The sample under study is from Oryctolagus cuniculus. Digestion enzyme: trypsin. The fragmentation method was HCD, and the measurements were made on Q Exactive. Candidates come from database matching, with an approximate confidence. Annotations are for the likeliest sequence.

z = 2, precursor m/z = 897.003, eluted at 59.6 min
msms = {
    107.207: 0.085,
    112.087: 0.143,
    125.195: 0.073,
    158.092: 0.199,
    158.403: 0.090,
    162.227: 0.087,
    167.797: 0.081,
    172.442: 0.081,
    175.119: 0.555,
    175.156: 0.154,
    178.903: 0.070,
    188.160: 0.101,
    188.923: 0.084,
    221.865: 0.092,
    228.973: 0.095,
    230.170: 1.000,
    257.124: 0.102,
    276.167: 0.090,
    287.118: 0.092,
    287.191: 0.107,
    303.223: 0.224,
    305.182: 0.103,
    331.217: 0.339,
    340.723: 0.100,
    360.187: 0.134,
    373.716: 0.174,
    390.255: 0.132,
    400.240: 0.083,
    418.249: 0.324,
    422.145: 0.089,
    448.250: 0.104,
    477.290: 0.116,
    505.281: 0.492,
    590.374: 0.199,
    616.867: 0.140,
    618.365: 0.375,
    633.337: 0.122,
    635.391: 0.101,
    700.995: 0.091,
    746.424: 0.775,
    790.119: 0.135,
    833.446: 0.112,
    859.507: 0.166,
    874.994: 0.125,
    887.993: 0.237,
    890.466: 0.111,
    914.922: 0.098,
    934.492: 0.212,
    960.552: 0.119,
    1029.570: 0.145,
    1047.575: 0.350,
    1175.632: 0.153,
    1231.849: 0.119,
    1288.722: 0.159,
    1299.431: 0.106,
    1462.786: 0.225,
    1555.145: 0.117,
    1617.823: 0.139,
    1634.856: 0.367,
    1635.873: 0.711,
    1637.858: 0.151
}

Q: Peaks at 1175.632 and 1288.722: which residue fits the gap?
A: That is a gap of 113.090, so it matches leucine or isoleucine (L/I) (residue mass 113.084).

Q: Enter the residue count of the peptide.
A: Its length is 15 residues.

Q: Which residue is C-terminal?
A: That is arginine (R).

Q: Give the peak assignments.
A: 175.119 -> y1 +R, 276.167 -> y2 +T, 448.250 -> y4 +AT, 833.446 -> y8, 934.492 -> y9 +T, 1175.632 -> y11 +QI, 1288.722 -> y12 +L, 1462.786 -> y14 +SS, 331.217 -> b1 +[+229.1629]-T, 418.249 -> b2 +S, 505.281 -> b3 +S, 618.365 -> b4 +L, 746.424 -> b5 +Q, 859.507 -> b6 +I, 960.552 -> b7 +T, 158.092 -> y1-NH3, 360.187 -> y3-NH3, 400.240 -> b2-H2O, 1029.570 -> b8-H2O, 303.223 -> a1, 390.255 -> a2, 477.290 -> a3, 590.374 -> a4, 887.993 -> p-H2O²⁺, 257.124 -> int ANA, 112.087 -> imm R-NH3, 230.170 -> whole tag

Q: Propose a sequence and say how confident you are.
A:
1. [+229.1629]-TSSLQITSIANATTR [high]

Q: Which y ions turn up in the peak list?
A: y1, y2, y4, y8, y9, y11, y12 and y14.

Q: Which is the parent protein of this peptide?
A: 3-hydroxyacyl-CoA dehydrogenase (HADH, A0A5F9D038), residues 244 to 258.